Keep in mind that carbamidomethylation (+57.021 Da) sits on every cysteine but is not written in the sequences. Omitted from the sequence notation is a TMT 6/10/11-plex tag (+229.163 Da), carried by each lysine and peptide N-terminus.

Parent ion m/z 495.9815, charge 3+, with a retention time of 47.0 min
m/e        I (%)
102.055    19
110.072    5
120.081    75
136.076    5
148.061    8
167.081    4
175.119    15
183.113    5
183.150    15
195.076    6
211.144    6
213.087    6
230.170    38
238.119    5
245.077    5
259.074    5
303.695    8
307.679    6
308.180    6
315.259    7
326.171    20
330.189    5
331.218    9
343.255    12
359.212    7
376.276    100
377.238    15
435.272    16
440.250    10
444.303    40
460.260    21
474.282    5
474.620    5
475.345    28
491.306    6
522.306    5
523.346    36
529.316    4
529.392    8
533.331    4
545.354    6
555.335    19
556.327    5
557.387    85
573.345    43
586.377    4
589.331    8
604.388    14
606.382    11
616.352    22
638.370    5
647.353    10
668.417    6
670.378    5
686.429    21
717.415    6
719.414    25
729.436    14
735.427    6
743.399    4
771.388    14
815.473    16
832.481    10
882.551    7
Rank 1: TLIPLDEVK
Match probability: 0.99
Theoretical neutral mass: 1484.9220 Da; Mass error: +0.5 ppm
Annotated peaks:
102.055 → Imm-E
230.170 → whole tag
326.171 → internal PLD
331.218 → b1
376.276 → y1
444.303 → b2
475.345 → y2
529.392 → a3
557.387 → b3
586.377 → y3-18
604.388 → y3
719.414 → y4
815.473 → y5-17
882.551 → b6

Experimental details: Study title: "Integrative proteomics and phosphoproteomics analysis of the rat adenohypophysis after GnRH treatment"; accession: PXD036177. Sampled organism(s): Rattus norvegicus. Digested with trypsin. Peptides were fragmented with HCD and the spectra were recorded on Q Exactive HF.